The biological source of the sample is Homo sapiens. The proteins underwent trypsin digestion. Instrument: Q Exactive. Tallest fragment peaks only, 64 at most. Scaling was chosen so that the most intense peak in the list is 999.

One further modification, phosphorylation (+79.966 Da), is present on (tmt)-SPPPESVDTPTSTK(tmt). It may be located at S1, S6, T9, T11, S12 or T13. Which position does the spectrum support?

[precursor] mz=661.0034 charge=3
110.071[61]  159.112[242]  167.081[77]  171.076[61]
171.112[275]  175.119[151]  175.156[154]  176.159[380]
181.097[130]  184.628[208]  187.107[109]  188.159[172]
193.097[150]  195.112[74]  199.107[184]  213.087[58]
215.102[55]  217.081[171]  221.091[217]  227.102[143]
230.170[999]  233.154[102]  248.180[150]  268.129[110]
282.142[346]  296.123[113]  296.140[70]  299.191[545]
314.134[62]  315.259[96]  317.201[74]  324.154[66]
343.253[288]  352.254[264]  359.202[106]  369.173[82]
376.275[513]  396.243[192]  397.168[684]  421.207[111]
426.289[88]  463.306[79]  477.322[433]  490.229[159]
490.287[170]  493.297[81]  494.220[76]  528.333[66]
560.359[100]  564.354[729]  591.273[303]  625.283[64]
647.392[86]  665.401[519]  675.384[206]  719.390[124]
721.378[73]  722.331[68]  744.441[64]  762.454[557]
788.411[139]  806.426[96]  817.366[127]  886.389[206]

b1 at 397.168, b3 at 591.273 and b5 at 817.366 can be explained by S1 but not by S6. Evidence: b1 at 397.168, b3 at 591.273 and b5 at 817.366. Fits S1. Does not fit T9. Modification at S1 explains b1 at 397.168, y4 at 665.401 and y5 at 762.454; modification at T11 does not. Modified at S1: (tmt)-S(ph)PPPESVDTPTSTK(tmt).

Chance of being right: 99%
Fragment annotation: 376.275 y1, 477.322 y2, 564.354 y3, 665.401 y4, 762.454 y5, 397.168 b1, 494.220 b2, 591.273 b3, 817.366 b5, 647.392 y4-18, 744.441 y5-18, 396.243 b2-98, 493.297 b3-98, 719.390 b5-98, 806.426 b6-98, 886.389 b6-18, 369.173 a1, 296.123 int(PES-18), 314.134 int(PES), 324.154 int(PPE), 421.207 int(PPPE), 625.283 int(PPESVD), 230.170 tag ion